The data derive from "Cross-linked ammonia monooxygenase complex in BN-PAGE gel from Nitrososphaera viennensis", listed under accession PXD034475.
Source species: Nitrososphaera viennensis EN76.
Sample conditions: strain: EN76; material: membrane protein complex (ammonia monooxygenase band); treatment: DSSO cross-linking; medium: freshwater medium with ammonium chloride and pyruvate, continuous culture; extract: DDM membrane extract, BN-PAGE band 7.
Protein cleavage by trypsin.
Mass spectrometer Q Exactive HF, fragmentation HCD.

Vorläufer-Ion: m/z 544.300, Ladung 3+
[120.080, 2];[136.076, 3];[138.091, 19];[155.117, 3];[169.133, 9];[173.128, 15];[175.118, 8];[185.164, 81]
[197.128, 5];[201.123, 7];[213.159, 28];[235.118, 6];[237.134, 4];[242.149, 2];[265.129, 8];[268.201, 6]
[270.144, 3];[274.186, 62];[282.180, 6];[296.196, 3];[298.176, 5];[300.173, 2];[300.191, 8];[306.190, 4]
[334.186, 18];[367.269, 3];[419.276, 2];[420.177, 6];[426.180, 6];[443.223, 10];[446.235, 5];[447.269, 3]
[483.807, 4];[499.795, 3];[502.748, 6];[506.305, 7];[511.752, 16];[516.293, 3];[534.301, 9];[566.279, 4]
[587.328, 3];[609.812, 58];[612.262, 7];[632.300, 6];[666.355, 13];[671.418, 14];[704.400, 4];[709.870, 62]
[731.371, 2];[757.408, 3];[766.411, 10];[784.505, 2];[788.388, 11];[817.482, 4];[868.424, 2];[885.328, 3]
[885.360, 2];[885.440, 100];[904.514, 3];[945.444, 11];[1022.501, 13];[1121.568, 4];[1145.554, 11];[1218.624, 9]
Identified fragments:
  169.13 int PV-CO
  173.13 int LS-CO
  175.12 y_1
  185.16 a_2
  197.13 int PV
  201.12 int LS
  213.16 b_2
  235.12 int HP
  237.13 int VH
  274.19 y_2
  282.18 b_3-H2O
  298.18 int SLP
  300.19 b_3
  334.19 int PVH
  443.22 y_9^2+
  446.24 y_4
  447.27 int LPVH
  502.75 y_10-H2O^2+
  511.75 y_10^2+
  587.33 int PVHPGV
  609.81 y_12^2+
  632.30 y_6
  666.36 y_13^2+
  709.87 y_14^2+
  731.37 y_7
  757.41 y_15-H2O^2+
  766.41 y_15^2+
  788.39 y_8
  885.44 y_9
  1022.50 y_10
  1121.57 y_11
  1218.62 y_12
Matches:
1) VLSLPVHPGVGEGDVR 99%
Mods: none
Monoisotopic mass: 1629.8839 Da
Matched intensity: 78%
From protein: Putative PLP-dependent glutamine-scyllo-inositol transaminase (NVIE_023850, A0A060HT36)
Precursor neutral mass: 1629.878 Da
Order taken from the database: G11-E12, G13-D14